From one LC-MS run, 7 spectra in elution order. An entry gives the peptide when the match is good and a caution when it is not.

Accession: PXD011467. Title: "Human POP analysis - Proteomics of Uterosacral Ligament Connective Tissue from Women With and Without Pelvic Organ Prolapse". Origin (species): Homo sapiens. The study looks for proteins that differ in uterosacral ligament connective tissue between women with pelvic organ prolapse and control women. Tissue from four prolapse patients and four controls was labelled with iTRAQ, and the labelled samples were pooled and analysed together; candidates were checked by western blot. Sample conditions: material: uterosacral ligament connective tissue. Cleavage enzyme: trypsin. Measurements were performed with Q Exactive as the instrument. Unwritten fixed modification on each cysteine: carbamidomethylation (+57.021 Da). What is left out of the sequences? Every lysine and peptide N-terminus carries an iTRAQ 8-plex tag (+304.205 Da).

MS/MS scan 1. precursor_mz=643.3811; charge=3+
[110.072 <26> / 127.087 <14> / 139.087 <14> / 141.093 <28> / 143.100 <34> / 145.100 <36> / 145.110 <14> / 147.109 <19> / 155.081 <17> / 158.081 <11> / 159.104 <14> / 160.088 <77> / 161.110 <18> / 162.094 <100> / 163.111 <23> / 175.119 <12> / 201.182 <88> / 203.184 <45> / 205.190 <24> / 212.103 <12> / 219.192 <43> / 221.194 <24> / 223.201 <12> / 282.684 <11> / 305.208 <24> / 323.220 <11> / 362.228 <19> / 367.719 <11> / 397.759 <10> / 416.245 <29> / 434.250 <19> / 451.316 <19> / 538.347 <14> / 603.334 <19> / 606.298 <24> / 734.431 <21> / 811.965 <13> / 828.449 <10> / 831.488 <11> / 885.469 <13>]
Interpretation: EGDKHTLSK isolated at M+1
Reliability: 0.45
Other contenders: something else, probability 0.55
Fragment ions: imm H (110.072) | b1 (434.250) | y1 (451.316) | y2 (538.347) | b3 (606.298)

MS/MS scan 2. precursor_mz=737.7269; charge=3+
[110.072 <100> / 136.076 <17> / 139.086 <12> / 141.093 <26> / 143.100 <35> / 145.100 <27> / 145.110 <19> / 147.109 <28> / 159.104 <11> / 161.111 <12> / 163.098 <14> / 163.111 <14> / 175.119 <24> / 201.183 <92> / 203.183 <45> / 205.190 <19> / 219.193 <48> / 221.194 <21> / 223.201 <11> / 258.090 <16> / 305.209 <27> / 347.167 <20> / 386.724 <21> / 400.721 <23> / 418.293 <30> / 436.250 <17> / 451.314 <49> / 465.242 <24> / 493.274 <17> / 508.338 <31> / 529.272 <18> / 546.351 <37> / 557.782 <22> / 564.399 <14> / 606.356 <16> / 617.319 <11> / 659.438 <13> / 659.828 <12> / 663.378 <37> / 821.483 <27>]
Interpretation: MGLGHEQGFGAPCLK isolated at M+1
Reliability: 0.99
Modifications: only the fixed ones
Share of listed intensity explained: 38%
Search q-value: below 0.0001
Order taken from the database: F9-G10, P12-C13
Fragment ions: imm H (110.072) | tag ion (305.209) | b5++ (400.721) | b1 (436.250) | y1 (451.314) | b6++ (465.242) | b2 (493.274) | b7++ (529.272) | b8++ (557.782) | y2 (564.399) | b3 (606.356) | b10++ (659.828) | b4 (663.378) | y4 (821.483)

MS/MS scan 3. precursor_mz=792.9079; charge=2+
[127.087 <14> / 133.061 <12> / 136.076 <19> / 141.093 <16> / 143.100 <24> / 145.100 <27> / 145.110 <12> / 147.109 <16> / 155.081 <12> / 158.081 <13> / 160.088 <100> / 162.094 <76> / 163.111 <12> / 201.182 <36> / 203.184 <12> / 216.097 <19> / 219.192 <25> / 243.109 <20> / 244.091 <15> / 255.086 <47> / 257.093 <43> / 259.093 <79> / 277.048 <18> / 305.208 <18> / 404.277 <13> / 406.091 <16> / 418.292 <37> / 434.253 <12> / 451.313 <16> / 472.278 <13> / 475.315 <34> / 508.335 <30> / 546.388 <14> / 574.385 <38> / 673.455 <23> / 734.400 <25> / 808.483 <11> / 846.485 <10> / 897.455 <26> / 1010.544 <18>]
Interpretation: ESVNYLVSQQN
Reliability: 0.75
Other contenders: something else, probability 0.25
Fragment ions: y1 (133.061) | imm Y (136.076) | y2-H2O (243.109) | y2-NH3 (244.091) | b1 (434.253) | b4 (734.400) | b5 (897.455) | b6 (1010.544)

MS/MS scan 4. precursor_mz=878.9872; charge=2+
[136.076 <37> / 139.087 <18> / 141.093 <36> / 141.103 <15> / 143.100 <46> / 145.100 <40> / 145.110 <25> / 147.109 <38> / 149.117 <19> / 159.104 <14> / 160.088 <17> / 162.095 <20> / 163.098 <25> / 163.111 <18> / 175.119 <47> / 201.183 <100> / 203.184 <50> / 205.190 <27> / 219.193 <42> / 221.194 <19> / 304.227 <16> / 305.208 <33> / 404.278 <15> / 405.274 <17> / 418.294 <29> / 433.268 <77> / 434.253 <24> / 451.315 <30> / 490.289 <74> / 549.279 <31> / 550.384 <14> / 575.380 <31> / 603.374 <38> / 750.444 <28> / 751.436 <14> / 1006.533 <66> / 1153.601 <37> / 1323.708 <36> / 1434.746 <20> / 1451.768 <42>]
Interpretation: QGIFPASYVQVSR isolated at M+1
Reliability: 0.80
Other contenders: something else, probability 0.20
Fragment ions: imm Y (136.076) | y1 (175.119) | a1 (405.274) | b1 (433.268) | b2 (490.289) | a3 (575.380) | b3 (603.374) | b4 (750.444) | y9 (1006.533) | y10 (1153.601) | y12 (1323.708)

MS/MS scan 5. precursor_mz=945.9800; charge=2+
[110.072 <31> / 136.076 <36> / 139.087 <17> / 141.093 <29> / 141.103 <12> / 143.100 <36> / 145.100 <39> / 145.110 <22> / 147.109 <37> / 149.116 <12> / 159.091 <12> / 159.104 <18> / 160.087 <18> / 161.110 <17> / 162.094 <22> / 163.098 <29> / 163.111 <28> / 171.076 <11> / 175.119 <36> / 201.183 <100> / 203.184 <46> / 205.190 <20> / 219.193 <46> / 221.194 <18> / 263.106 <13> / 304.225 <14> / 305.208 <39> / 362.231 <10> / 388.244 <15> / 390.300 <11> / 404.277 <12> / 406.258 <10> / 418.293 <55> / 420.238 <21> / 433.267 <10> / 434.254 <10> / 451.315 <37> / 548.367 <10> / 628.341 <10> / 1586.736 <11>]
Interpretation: TMFILEQEEYQR
Reliability: 0.35
Other contenders: something else, probability 0.65
Fragment ions: imm Y (136.076) | y1 (175.119) | b1 (406.258)

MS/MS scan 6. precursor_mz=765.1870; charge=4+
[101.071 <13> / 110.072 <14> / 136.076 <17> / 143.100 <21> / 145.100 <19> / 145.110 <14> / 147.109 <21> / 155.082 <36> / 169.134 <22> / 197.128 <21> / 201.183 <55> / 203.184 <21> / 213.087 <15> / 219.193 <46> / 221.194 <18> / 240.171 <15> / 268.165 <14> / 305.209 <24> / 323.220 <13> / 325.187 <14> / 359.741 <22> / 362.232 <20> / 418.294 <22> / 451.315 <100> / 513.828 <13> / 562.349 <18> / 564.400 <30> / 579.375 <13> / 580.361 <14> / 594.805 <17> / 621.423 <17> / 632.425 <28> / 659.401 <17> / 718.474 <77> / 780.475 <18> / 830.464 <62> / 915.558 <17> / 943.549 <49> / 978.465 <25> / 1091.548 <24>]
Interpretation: GPTVGGGLPGIGVQGLEGNLQMPGIK isolated at M+3
Reliability: 0.85
Other contenders: something else, probability 0.15
Modifications: only the fixed ones
Share of listed intensity explained: 46%
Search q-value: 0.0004
Order taken from the database: P2-V4, P9-M22
Fragment ions: imm Q (101.071) | internal-GLP (268.165) | tag ion (305.209) | internal-GGLP (325.187) | y4++ (359.741) | b1 (362.232) | y1 (451.315) | y2 (564.400) | y3 (621.423) | b4 (659.401) | y4 (718.474) | b7 (830.464) | a8 (915.558) | b8 (943.549)

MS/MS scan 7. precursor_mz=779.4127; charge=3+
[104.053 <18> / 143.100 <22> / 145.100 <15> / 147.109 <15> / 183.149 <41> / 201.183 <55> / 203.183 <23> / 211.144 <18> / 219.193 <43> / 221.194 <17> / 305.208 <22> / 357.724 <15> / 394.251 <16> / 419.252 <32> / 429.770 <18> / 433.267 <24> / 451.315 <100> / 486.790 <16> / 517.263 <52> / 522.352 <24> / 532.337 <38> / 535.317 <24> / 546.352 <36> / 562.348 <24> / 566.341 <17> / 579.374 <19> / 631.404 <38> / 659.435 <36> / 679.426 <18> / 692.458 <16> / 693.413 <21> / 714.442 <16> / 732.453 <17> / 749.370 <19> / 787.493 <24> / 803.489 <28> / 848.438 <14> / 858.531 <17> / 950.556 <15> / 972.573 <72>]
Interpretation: NLVTAFSNMDDMLQK isolated at M+1
Reliability: 0.95
Modifications: only the fixed ones
Share of listed intensity explained: 35%
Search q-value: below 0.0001
Order taken from the database: S7-M12
Fragment ions: imm M (104.053) | tag ion (305.208) | b1 (419.252) | y1 (451.315) | b2 (532.337) | y2-NH3 (562.348) | y2 (579.374) | b3 (631.404) | y3 (692.458) | b4-H2O (714.442) | b4 (732.453) | b5 (803.489) | b6 (950.556)